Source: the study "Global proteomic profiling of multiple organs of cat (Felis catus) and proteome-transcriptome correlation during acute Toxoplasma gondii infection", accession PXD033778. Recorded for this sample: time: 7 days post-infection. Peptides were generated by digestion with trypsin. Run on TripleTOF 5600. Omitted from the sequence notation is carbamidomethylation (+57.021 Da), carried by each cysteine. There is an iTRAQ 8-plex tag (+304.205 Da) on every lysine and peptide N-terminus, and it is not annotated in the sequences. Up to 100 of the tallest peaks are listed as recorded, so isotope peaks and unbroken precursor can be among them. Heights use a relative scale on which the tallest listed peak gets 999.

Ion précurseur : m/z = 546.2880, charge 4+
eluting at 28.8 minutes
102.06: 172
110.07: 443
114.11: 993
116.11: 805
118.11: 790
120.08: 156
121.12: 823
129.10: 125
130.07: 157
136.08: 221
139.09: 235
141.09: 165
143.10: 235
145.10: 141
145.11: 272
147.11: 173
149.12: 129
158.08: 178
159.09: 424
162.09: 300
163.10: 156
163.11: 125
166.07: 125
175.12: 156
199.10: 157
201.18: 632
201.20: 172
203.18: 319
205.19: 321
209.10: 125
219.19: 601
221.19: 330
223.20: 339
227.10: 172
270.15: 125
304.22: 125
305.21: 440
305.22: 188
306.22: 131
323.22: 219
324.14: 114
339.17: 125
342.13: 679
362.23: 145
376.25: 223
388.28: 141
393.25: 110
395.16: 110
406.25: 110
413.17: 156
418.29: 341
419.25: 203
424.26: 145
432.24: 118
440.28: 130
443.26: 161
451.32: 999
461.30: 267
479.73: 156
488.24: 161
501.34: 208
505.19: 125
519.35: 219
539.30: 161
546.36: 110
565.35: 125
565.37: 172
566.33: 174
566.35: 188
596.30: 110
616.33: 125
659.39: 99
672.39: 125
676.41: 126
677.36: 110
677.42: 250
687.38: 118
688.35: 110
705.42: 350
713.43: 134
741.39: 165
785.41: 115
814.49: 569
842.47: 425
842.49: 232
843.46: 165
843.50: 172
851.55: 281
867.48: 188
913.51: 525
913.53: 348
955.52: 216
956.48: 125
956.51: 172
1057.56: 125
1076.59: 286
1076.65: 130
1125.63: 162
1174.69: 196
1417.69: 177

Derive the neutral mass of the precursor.
(m/z − 1.00728) × 4 = 2181.123 Da.

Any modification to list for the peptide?
Nope.

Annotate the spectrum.
y1	451.32
y2	565.37
b1	418.29
b2	519.35
b3	705.42
b4	842.49
b5	913.51
b6	1076.59
b9	1417.69
b2-H2O	501.34
a3	677.42
a4	814.49
PED internal	342.13
immonium E	102.06
immonium H	110.07
immonium Y	136.08
immonium W	159.09
reporter ion	114.11
reporter ion	116.11
reporter ion	118.11
reporter ion	121.12

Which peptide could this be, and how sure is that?
LTWHAYPEDAENK - firm

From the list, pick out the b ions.
b1, b2, b3, b4, b5, b6 and b9.

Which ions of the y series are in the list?
y1 and y2.

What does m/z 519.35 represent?
m/z: 519.35 | Ion: b2 | Description: the first 2 residues (LT), charge 1+